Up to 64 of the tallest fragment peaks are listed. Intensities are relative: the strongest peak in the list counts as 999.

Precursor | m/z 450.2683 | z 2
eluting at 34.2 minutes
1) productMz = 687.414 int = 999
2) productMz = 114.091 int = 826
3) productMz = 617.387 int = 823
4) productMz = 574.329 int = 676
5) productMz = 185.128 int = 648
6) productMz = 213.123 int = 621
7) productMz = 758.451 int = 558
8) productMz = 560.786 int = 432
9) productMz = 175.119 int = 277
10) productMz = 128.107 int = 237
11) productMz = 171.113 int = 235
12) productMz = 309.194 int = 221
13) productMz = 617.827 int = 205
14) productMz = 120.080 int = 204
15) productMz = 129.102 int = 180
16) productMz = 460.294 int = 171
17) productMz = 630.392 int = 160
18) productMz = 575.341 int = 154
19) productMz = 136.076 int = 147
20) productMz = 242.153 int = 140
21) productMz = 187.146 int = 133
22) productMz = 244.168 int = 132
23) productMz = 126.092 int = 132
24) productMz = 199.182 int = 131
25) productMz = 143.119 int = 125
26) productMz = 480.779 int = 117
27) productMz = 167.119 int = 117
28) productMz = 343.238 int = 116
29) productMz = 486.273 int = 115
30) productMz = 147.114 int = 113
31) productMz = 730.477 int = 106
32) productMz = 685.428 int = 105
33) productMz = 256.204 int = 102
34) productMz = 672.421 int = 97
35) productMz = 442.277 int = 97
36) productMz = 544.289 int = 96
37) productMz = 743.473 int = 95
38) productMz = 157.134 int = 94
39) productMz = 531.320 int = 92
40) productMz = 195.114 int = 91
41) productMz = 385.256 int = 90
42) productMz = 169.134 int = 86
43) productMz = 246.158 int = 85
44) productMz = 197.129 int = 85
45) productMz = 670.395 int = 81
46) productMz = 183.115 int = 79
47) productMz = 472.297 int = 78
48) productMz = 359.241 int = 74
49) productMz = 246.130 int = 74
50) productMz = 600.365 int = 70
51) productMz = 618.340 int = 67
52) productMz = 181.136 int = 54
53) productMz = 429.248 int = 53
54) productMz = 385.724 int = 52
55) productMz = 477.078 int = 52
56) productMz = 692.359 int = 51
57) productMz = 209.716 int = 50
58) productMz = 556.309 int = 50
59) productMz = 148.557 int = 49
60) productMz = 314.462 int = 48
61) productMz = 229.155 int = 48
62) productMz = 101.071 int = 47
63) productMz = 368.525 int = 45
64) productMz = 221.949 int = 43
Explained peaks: [(175.119, "y1"), (246.158, "y2"), (359.241, "y3"), (460.294, "y4"), (574.329, "y5"), (687.414, "y6"), (758.451, "y7"), (213.123, "b2"), (442.277, "y4-18"), (670.395, "y6-17"), (195.114, "b2-18"), (114.091, "a1"), (185.128, "a2")]
Peptide: [Acetyl]-VALNTLAR (99%)
Modified residues: acetylation on the N-terminus | Error: -1.7 ppm | Intensity explained: 45% | Protein: Nicotinate-nucleotide pyrophosphorylase [carboxylating] (QPRT, Q15274) | Location: 103-110 | Organism: Homo sapiens | Residues the ladder does not order: none

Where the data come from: The sample material stems from Homo sapiens. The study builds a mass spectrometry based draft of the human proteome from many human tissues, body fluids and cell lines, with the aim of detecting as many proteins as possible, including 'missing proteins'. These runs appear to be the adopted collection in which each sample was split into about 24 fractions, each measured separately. Protease for the digest: trypsin. Fragmentation method: HCD.